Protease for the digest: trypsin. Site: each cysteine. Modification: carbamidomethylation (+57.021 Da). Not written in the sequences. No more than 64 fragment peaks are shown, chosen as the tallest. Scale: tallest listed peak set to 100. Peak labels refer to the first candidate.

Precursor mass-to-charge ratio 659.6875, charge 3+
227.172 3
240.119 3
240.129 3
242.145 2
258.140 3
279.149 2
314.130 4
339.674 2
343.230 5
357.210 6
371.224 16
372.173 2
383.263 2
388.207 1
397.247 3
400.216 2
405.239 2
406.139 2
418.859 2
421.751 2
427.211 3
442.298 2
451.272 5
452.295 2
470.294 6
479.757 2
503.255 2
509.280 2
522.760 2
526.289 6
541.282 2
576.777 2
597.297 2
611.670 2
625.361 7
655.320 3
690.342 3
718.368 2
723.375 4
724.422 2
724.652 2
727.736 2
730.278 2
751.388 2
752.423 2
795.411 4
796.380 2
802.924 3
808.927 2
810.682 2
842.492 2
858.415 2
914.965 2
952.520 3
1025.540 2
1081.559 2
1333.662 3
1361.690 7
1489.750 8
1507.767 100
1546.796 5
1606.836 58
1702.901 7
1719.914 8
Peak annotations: 397.247: y3 | 526.289: y4 | 625.361: y5 | 724.422: y6 | 952.520: y8 | 1081.559: y9 | 541.282: y9++ | 1507.767: y13 | 1606.836: y14 | 1719.914: y15 | 611.670: y16+++ | 258.140: b3 | 371.224: b4 | 470.294: b5 | 1025.540: b10 | 1489.750: y13-H2O | 795.411: y14-NH3++ | 1702.901: y15-NH3 | 240.129: b3-H2O | 343.230: a4 | 442.298: a5 | 227.172: internal-II | 314.130: internal-PTD
Proposed peptides:
1) GSIIVPTDLENNVVELHK (0.90)
Modified residues: none
Mass error: -8.7 ppm
Intensity explained: 73%
Backbone bonds with an ion: 10 of 17
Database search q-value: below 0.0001